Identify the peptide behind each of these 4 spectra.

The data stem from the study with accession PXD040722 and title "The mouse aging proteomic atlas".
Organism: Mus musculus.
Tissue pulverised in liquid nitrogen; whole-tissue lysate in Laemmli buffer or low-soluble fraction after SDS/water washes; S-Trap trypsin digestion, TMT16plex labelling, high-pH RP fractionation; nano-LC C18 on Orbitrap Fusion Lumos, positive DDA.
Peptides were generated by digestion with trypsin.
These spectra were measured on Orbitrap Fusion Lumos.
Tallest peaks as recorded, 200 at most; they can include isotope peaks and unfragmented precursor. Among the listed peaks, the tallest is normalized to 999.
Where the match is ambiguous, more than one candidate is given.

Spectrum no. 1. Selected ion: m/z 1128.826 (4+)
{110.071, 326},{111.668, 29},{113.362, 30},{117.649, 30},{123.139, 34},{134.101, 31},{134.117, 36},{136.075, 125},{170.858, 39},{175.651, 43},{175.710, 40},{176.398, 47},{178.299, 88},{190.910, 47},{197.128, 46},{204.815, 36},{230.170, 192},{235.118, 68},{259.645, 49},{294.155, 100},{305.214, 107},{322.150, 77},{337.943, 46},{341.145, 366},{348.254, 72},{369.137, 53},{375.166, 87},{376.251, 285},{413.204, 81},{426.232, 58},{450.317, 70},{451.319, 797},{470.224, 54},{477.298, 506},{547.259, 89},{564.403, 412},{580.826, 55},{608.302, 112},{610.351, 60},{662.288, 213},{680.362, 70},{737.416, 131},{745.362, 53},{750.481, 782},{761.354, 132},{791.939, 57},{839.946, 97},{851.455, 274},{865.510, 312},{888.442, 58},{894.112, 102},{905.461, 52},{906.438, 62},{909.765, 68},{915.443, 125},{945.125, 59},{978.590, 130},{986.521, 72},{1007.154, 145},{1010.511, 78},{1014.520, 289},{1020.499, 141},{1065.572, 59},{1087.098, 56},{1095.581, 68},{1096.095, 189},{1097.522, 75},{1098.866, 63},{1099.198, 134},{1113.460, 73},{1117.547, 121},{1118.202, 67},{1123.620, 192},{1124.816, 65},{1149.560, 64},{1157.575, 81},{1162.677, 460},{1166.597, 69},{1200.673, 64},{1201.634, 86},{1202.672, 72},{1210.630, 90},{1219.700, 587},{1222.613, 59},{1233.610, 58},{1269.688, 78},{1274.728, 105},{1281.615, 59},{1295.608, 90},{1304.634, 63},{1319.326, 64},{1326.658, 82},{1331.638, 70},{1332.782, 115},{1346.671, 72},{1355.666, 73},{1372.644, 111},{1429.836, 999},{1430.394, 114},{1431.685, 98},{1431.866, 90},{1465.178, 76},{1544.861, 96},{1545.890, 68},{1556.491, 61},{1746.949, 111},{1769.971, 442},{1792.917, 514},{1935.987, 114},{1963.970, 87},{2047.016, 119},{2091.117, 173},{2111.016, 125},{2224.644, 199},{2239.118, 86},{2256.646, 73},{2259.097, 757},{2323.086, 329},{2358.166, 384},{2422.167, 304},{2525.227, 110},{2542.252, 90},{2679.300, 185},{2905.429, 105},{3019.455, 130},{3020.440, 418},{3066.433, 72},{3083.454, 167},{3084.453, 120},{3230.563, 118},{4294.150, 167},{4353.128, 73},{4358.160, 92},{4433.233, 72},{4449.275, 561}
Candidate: (tmtpro)-ATPYNYPVPVRDDGNM(ox)PDVPSHPQDPLGPSLDWLK(tmtpro), confident, 99%
Formula: C191[13C]14H309N47[15N]4O61S
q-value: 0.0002
Protein: NADH dehydrogenase [ubiquinone] 1 alpha subcomplex subunit 3 (Ndufa3, Q9CQ91)
Residues: 48-82
Neutral mass: 4511.275 Da
Identified fragments: imm(H) 110.07 | imm(Y) 136.08 | int(PV) 197.13 | int(HP) 235.12 | tag ion 305.21 | int(PSH) 322.15 | int(PQD) 341.15 | a1 348.25 | int(PYN) 375.17 | b1 376.25 | int(PSLD) 413.20 | y1 451.32 | b2 477.30 | int(PSHPQ) 547.26 | y2 564.40 | int(PQDPLG) 608.30 | y8^2+ 610.35 | int(PSHPQD) 662.29 | b4 737.42 | y3 750.48 | b5 851.46 | y4 865.51 | y5 978.59 | a6 986.52 | b6 1014.52 | b28^3+ 1117.55 | y7 1162.68 | y19^2+ 1201.63 | y8-17 1202.67 | b8 1210.63 | y8 1219.70 | y9 1332.78 | y10 1429.84 | y11 1544.86 | y13 1769.97 | b13 1792.92 | a15 1935.99 | b15 1963.97 | b16-64 2047.02 | y16 2091.12 | b16 2111.02 | parent^2+ 2256.65 | b18-64 2259.10 | b18 2323.09 | b19-64 2358.17 | b19 2422.17 | b21-64 2542.25 | b22-64 2679.30 | b25-64 3019.46 | b25-64 13C 3020.44 | b25-17 3066.43 | b25 3083.45 | b25 13C 3084.45

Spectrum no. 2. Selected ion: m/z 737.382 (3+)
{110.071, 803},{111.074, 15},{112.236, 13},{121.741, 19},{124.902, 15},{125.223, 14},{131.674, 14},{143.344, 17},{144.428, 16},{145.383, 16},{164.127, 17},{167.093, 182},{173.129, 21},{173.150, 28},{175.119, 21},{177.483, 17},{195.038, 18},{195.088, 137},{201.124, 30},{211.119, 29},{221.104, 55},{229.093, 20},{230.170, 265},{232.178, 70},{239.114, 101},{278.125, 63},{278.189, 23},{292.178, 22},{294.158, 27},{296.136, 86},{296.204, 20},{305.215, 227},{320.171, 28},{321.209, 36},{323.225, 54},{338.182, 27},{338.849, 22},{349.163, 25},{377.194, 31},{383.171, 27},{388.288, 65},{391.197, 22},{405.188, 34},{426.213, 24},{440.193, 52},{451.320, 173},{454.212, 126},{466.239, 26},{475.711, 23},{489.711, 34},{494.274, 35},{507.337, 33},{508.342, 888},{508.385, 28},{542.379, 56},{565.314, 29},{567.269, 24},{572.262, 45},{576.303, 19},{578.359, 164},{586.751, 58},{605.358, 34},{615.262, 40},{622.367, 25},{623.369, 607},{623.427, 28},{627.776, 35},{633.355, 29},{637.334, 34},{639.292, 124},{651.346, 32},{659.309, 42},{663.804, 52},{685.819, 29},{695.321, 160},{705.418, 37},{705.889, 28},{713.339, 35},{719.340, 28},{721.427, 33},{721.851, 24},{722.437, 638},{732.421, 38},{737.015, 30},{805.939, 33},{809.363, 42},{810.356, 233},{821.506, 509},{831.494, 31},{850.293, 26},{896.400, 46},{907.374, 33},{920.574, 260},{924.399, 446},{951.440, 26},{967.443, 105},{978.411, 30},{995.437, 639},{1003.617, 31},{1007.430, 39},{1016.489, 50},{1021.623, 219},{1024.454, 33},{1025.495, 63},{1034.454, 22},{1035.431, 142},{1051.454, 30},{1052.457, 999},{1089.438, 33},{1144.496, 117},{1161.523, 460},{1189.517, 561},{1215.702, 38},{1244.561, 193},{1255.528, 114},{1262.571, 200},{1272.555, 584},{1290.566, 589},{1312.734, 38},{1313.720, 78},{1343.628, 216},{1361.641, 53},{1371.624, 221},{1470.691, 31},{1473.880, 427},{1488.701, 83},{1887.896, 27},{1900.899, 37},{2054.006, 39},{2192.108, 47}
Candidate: [+304.2071]-C[+45.9877]QGGNNAGHTVVVDGK[+304.2071], probable, 90%
Protein: Adenylosuccinate synthetase isozyme 1 (Adss1, P28650)
Residues: 63-78
Neutral mass: 2209.124 Da
Identified fragments: imm(H) 110.07 | imm(H) 13C 111.07 | int(GH-28) 167.09 | int(TV-28) 173.13 | int(GH) 195.09 | int(TV) 201.12 | int(HT-28) 211.12 | int(HT-18) 221.10 | int(NN) 229.09 | int(HT) 239.11 | int(GHT-18) 278.13 | int(GHT) 296.14 | tag ion 305.22 | int(HTV-18) 320.17 | int(HTV) 338.18 | a1 426.21 | y1 451.32 | b1 454.21 | y2 508.34 | b9-17^2+ 586.75 | y3-18 605.36 | y3 623.37 | b3 639.29 | b11^2+ 695.32 | y4 722.44 | y14-18^2+ 805.94 | b5 810.36 | y5 821.51 | a6 896.40 | b6-17 907.37 | y6 920.57 | b6 924.40 | a7 967.44 | b7-17 978.41 | b7 995.44 | y7-18 1003.62 | y7 1021.62 | b8-18 1034.45 | b8-17 1035.43 | b8 1052.46 | a9 1161.52 | b9 1189.52 | y9 1215.70 | a10 1262.57 | b10-18 1272.56 | b10 1290.57 | b11-18 1371.62 | b12-18 1470.69 | b12 1488.70

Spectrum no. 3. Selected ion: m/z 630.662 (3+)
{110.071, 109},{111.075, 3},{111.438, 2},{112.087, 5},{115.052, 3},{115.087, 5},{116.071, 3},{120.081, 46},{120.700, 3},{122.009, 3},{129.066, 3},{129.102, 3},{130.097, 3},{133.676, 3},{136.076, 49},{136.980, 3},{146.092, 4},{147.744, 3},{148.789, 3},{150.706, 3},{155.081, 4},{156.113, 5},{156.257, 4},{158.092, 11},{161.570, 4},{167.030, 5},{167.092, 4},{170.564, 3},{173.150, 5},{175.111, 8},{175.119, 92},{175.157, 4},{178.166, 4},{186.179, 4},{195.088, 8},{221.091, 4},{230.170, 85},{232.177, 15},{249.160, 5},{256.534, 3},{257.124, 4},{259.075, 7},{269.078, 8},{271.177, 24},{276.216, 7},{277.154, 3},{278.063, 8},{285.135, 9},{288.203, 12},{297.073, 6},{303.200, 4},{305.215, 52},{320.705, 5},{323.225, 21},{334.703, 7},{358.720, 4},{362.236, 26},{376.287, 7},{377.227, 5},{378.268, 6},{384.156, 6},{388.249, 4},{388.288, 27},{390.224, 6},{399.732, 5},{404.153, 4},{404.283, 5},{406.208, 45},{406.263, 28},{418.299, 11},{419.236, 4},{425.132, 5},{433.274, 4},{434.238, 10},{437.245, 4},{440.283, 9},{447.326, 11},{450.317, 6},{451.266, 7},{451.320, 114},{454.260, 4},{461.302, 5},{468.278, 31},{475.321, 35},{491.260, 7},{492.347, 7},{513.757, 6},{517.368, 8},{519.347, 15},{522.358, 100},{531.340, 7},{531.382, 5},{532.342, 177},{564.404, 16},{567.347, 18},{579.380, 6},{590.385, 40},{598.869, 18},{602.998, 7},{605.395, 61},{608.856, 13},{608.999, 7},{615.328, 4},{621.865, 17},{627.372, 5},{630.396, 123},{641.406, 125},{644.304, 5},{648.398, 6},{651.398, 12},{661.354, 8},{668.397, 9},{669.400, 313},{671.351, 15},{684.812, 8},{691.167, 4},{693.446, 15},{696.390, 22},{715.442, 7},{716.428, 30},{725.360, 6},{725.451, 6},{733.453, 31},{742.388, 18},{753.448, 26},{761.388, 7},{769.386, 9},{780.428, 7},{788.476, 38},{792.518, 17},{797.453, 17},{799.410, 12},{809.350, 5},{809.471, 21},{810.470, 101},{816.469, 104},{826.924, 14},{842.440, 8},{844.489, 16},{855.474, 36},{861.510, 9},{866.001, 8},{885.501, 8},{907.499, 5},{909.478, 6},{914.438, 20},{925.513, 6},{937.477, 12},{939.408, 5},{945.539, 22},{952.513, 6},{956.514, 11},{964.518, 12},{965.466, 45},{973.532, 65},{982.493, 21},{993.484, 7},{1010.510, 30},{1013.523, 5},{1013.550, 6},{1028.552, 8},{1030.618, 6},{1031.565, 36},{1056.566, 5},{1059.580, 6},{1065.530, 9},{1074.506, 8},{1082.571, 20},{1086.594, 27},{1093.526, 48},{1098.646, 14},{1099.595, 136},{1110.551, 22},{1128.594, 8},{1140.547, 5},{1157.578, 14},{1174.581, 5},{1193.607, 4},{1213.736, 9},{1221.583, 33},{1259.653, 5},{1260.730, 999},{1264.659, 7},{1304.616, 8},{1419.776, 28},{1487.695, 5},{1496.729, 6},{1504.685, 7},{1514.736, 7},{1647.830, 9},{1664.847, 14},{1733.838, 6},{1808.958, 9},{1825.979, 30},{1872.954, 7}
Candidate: [+304.2071]-GIGHFC[+45.9877]QQM[+15.9949]AK[+304.2071], probable, 90%
Protein: Serine dehydratase-like (Sdsl, Q8R238)
Residues: 51-61
Neutral mass: 1888.964 Da
Identified fragments: imm(H) 110.07 | imm(H) 13C 111.08 | imm(F) 120.08 | tag ion 305.22 | b1 362.24 | b5-18^2+ 399.73 | int(FC[+45.9877]Q) 425.13 | a2 447.33 | y1 451.32 | b2 475.32 | y2 522.36 | b3 532.34 | y3-64 605.40 | a4 641.41 | b4 669.40 | b9^2+ 684.81 | y4-64 733.45 | y4-17 780.43 | a5 788.48 | y4 797.45 | b5 816.47 | y5-64 861.51 | y5 925.51 | a6 937.48 | b6 965.47 | y6-64 1010.51 | a7 1065.53 | y6 1074.51 | b7 1093.53 | y7-64 1157.58 | b8 1221.58 | b9-64 1304.62

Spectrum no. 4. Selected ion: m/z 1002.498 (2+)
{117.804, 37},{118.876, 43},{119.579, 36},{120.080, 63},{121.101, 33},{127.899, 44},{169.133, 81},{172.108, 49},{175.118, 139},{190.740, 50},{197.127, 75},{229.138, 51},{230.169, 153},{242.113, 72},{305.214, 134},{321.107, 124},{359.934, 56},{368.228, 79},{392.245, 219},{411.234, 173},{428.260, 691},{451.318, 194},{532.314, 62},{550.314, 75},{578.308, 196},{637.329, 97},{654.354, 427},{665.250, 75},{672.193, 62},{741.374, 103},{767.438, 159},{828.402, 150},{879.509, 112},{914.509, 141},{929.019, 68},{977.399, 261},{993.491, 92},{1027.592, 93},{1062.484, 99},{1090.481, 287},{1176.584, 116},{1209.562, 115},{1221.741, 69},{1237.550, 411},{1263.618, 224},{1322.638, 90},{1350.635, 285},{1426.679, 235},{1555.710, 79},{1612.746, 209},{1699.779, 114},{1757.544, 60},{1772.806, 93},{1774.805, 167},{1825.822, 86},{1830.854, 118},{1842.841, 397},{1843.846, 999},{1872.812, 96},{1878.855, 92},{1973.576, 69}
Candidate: [+304.2071]-SGEYSC[+45.9877]IFLPEPVGR, probable, 90%
Protein: Basigin (Bsg, P18572)
Residues: 198-212
Neutral mass: 2002.981 Da
Identified fragments: imm(F) 120.08 | int(PV-28) 169.13 | y1 175.12 | int(PV) 197.13 | tag ion 305.21 | b1 392.25 | y4-17 411.23 | y4 428.26 | a3 550.31 | b3 578.31 | y6-17 637.33 | y6 654.35 | b4 741.37 | y7 767.44 | b5 828.40 | y8 914.51 | b6 977.40 | parent-18^2+ 993.49 | y9 1027.59 | a7 1062.48 | b7 1090.48 | y10 1176.58 | a8 1209.56 | b8 1237.55 | y11 1263.62 | a9 1322.64 | b9 1350.64 | y12 1426.68 | y13 1555.71 | y14 1612.75